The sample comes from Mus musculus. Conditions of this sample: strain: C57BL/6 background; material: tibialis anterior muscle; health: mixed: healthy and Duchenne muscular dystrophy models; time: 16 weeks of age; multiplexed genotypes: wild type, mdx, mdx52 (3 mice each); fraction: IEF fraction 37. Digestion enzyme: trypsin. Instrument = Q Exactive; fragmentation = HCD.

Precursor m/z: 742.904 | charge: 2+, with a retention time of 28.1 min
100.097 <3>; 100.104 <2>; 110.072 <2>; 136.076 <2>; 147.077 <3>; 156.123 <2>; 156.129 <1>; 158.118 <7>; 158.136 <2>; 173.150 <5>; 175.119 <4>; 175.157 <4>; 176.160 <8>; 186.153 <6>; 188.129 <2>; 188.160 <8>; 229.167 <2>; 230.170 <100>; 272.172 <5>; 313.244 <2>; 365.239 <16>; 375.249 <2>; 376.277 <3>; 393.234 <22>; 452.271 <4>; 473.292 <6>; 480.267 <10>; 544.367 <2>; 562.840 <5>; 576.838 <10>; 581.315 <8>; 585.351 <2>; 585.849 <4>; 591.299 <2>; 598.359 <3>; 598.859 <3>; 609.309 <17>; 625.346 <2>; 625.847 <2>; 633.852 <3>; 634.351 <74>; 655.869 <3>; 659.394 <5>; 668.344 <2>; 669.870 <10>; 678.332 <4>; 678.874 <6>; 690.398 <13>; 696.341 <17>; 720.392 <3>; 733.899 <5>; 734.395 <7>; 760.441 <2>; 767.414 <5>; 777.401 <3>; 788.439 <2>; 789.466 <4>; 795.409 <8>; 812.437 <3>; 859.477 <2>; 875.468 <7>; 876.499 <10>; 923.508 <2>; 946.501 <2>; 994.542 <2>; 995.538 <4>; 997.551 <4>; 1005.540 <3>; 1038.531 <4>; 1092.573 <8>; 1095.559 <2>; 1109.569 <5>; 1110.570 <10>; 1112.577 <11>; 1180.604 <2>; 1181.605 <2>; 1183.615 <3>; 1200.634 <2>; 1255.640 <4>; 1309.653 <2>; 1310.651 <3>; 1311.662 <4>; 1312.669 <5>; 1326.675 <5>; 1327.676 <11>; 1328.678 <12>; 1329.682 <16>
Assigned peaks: 136.076 = immonium Y, 147.077 = y1, 230.170 = tag ion, 365.239 = a1, 393.234 = b1, 452.271 = a2, 473.292 = internal-K(tmt)D, 480.267 = b2, 544.367 = internal-SVK(tmt), 576.838 = b6++, 581.315 = a3, 591.299 = b3-H2O, 609.309 = b3, 625.346 = b7-H2O++, 625.847 = b7-H2O++ 13C, 634.351 = b7++, 659.394 = internal-SVK(tmt)D, 668.344 = a4, 669.870 = b8++, 678.332 = b4-H2O, 690.398 = y4, 696.341 = b4, 733.899 = precursor-H2O++, 734.395 = precursor-NH3++, 767.414 = a5, 777.401 = b5-H2O, 789.466 = y5, 795.409 = b5, 859.477 = y6-NH3, 876.499 = y6, 1005.540 = y7, 1092.573 = y8
Suggested sequence: (tmt)-YSESVK(tmt)DAQ [0.99]
Mods: a TMT 6/10/11-plex tag on the N-terminus and a TMT 6/10/11-plex tag on K6
Elemental formula: C59[13C]8H107N13[15N]2O22
Share of listed intensity explained: 63%
Backbone bonds with an ion: 8 of 8
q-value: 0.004
Protein match: Tropomyosin beta chain (Tpm2, P58774)
Protein positions: 60-68
Species: Mus musculus
Order not shown by the fragments: none